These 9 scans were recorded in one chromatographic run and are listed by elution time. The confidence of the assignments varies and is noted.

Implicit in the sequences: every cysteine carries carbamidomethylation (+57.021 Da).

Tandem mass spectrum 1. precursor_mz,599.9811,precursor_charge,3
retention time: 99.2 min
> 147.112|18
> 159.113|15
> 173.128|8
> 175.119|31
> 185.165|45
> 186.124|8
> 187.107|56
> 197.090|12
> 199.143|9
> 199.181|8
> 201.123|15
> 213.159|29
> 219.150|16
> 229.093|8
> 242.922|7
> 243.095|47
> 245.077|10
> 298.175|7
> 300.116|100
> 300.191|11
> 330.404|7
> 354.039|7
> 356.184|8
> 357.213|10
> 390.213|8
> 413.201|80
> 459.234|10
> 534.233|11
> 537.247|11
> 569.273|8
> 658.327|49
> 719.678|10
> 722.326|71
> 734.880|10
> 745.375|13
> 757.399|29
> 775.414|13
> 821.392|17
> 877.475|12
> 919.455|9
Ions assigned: 175.119 is y(1)+, 390.213 is y(3)+, 537.247 is y(4)+, 722.326 is y(6)+, 821.392 is y(7)+, 213.159 is b(2)+, 877.475 is b(8)+, 658.327 is y(6)-CH4SO+, 757.399 is y(7)-CH4SO+, 185.165 is a(2)+
Interpretation: LVTTLGYEVVGQM[Oxidation]SQR with an M+1 precursor 90%
Chemical formula: C77H129N21O26S; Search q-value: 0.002

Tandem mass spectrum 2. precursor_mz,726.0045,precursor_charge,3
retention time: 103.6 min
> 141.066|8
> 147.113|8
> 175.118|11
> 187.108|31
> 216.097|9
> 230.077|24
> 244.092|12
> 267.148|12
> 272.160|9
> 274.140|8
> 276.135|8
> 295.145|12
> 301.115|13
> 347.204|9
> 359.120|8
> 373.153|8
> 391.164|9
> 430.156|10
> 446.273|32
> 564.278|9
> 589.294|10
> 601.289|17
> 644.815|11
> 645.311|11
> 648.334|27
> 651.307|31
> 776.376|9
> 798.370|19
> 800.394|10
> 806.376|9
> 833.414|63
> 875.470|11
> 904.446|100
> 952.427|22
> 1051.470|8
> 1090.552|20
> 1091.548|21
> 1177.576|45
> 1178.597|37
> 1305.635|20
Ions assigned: 175.118 is y(1)+, 564.278 is y(6)+, 651.307 is y(7)+, 798.370 is y(8)+
Interpretation: IVYADVGSEGSAEVFSTSGGSR with an M+1 precursor 60%

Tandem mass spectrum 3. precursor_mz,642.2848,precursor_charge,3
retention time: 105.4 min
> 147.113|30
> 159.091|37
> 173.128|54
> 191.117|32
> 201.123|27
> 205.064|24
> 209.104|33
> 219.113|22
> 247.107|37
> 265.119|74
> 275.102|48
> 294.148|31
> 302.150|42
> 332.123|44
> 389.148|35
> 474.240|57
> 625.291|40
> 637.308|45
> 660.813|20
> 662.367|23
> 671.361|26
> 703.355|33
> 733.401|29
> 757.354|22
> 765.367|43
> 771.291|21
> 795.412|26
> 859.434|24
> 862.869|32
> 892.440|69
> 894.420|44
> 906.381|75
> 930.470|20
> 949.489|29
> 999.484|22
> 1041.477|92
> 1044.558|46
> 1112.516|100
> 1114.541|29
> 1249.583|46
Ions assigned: nothing assigned
Interpretation: none found

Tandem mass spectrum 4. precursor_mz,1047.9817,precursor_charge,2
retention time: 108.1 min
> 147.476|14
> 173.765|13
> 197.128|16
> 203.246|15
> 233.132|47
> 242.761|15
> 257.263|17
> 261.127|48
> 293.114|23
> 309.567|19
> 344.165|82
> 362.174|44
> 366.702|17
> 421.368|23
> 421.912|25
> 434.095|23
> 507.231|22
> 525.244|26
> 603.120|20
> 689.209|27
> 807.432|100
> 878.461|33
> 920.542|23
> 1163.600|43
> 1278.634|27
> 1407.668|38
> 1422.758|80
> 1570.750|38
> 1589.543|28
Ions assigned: 807.432 is y(7)+, 878.461 is y(8)+, 1163.600 is y(11)+, 1278.634 is y(12)+, 1407.668 is y(13)+, 1570.750 is y(14)+, 261.127 is b(2)+, 362.174 is b(3)+, 525.244 is b(4)+, 197.128 is b(2)-CH4SO+, 344.165 is b(3)-H2O+, 507.231 is b(4)-H2O+, 233.132 is a(2)+, 293.114 is internal YE
Interpretation: M[Oxidation]ITYYEDN[Deamidated]GIAPETYVAK 85%
Chemical formula: C94H139N19O33S; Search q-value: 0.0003

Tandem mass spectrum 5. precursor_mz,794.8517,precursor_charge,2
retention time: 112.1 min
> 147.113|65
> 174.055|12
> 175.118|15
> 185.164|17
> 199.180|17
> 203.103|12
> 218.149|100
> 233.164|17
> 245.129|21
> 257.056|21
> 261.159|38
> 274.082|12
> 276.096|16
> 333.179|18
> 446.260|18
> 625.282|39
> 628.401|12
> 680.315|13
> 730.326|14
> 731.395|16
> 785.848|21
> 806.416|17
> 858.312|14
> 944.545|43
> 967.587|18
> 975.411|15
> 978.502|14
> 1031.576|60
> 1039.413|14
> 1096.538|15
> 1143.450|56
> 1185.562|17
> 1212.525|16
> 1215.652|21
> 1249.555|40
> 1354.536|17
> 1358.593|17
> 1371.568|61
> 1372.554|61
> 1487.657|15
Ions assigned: 147.113 is y(1)+, 218.149 is y(2)+, 333.179 is y(3)+, 446.260 is y(4)+, 731.395 is y(7)+, 1358.593 is y(12)+, 730.326 is y(13)++, 858.312 is b(7)+, 1143.450 is b(10)+, 1371.568 is b(12)+, 203.103 is a(2)+, 785.848 is precursor-H2O++
Interpretation: ETFDEVDGIDIDAK, carrying a sodium ion in place of a proton (+21.982 Da) at an undetermined site 90%

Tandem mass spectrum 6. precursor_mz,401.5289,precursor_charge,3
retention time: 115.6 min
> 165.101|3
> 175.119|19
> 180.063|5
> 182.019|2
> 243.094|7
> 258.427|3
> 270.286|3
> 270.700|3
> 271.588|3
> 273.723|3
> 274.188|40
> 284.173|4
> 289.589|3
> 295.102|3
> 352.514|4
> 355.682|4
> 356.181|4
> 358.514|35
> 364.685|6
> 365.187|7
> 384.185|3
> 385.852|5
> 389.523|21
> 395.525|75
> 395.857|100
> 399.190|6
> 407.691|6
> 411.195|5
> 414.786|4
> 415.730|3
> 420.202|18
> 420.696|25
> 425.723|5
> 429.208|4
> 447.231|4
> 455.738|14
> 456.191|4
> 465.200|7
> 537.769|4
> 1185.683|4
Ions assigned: 175.119 is y(1)+, 274.188 is y(2)+, 355.682 is y(6)++, 399.190 is y(7)++, 455.738 is y(8)++, 358.514 is y(9)+++, 395.525 is precursor-H2O+++, 395.857 is precursor-NH3+++
Interpretation: EYLSLIGDVR and a calcium ion in place of two protons (+37.947 Da), position not fixed by the fragments 90%

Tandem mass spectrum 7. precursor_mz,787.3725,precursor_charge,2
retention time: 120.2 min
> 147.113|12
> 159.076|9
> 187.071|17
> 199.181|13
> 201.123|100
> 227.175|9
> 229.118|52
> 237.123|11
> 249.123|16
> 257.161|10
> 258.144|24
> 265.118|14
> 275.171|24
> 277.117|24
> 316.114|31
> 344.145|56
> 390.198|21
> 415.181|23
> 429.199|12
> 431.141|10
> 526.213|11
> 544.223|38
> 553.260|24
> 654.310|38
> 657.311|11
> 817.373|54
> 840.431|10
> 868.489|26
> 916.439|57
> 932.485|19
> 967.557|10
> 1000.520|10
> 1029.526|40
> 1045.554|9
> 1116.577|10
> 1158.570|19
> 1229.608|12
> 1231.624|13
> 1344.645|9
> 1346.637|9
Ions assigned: 147.113 is y(1)+, 275.171 is y(2)+, 390.198 is y(3)+, 553.260 is y(4)+, 654.310 is y(5)+, 817.373 is y(6)+, 916.439 is y(7)+, 1029.526 is y(8)+, 1158.570 is y(9)+, 1229.608 is y(10)+, 1344.645 is y(11)+, 229.118 is b(2)+, 344.145 is b(3)+, 415.181 is b(4)+, 544.223 is b(5)+, 657.311 is b(6)+, 257.161 is y(2)-H2O+, 258.144 is y(2)-NH3+, 526.213 is b(5)-H2O+, 201.123 is a(2)+, 159.076 is internal DA-CO, 187.071 is internal DA, 237.123 is internal YT-CO, 265.118 is internal YT, 316.114 is internal DAE, 429.199 is internal LDAE
Interpretation: DLDAEIVYTYDQK with an M+1 precursor 90%
Chemical formula: C70H105N15O26; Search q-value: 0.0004

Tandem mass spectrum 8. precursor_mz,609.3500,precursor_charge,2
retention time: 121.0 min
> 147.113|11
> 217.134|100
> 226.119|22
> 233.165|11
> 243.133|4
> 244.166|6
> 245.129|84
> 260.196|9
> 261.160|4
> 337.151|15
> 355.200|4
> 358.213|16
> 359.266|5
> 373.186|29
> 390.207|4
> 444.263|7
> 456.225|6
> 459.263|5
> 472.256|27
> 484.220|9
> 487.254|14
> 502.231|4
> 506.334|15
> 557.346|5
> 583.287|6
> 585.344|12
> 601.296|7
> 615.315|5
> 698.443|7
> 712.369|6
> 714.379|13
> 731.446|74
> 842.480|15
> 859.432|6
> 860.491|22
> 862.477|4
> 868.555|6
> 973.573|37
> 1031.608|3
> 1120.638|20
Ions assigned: 147.113 is y(1)+, 260.196 is y(2)+, 359.266 is y(3)+, 506.334 is y(4)+, 731.446 is y(6)+, 860.491 is y(7)+, 973.573 is y(8)+, 1120.638 is y(9)+, 245.129 is b(2)+, 358.213 is b(3)+, 487.254 is b(4)+, 712.369 is b(6)+, 859.432 is b(7)+, 842.480 is y(7)-H2O+, 217.134 is a(2)+, 459.263 is a(4)+, 226.119 is internal PQ, 233.165 is internal FI-CO, 243.133 is internal IE, 261.160 is internal FI, 373.186 is internal PQF, 472.256 is internal PQFV, 502.231 is internal EPQF
Interpretation: PFIEPQFVLK 99%
Chemical formula: C61H92N12O14; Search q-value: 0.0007

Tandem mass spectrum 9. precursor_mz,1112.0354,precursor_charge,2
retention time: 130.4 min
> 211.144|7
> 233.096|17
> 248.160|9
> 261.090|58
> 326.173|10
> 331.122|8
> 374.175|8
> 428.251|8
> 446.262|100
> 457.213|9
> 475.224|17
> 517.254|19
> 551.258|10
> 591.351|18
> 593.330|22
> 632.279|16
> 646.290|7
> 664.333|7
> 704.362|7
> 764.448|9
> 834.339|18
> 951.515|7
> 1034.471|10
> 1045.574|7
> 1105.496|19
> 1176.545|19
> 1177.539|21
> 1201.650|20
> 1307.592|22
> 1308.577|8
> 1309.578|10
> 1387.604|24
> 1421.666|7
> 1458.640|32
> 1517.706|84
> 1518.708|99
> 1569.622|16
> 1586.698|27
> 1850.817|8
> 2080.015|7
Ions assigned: 517.254 is y(5)+, 632.279 is y(6)+, 834.339 is y(8)+, 1034.471 is y(10)+, 1105.496 is y(11)+, 1176.545 is y(12)+, 1307.592 is y(13)+, 1517.706 is y(15)+, 704.362 is b(6)+, 331.122 is internal SEN, 1177.539 is y(12)+ iso1, 1518.708 is y(15)+ iso1
Interpretation: LLSENFPIMAATVSDDMGGPR with an M+2 precursor 90%
Chemical formula: C95H153N25O32S2; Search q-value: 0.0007

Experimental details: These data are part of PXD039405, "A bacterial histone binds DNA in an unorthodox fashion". Recorded for this sample: organism: Bdellovibrio bacteriovorus; material: cells; extract: whole cell extract; method: Q Exactive, HCD, 120 min gradient. For digestion, trypsin was used. Fragmentation method: HCD.